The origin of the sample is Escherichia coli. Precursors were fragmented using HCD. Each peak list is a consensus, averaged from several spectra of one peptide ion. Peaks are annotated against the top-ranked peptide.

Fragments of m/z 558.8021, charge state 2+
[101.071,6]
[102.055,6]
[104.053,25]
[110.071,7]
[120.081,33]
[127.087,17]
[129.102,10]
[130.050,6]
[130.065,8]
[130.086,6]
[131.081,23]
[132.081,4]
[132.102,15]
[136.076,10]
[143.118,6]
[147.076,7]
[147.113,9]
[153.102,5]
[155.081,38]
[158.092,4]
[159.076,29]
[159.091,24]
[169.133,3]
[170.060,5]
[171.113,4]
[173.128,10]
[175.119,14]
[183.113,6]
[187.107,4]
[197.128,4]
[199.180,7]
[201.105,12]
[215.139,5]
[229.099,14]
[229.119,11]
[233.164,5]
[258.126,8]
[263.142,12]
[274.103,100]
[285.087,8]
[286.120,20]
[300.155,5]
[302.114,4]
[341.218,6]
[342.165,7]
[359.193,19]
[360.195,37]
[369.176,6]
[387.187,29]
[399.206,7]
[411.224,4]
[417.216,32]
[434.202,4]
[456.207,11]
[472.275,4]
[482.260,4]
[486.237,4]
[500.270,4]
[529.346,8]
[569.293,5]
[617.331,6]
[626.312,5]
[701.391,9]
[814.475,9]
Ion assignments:
y1	132.102
y2	263.142
y3	360.195
y4	417.216
y6	617.331
b2	159.076
b3	274.103
b4	387.187
b5	500.270
y4-H2O	399.206
b4-H2O	369.176
b5-H2O	482.260
b6-H2O	569.293
a2	131.081
a4	359.193
a5	472.275
int. GP-CO	127.087
int. IG-CO	143.118
int. GP	155.081
int. IG	171.113
int. PM-CO	201.105
int. PM	229.099
int. DL	229.119
int. GPM	286.120
int. ADL	300.155
M immonium	104.053
Best match: SADLISIGPML
Confidence in the match: 0.99
Calculated monoisotopic mass: 1115.5896 Da; Bonds covered: 8 of 10; Source protein: Phosphate acetyltransferase (pta, P0A9M8); Location: 670-680; Order not fixed by the main ion series: S1-A2, S6-I7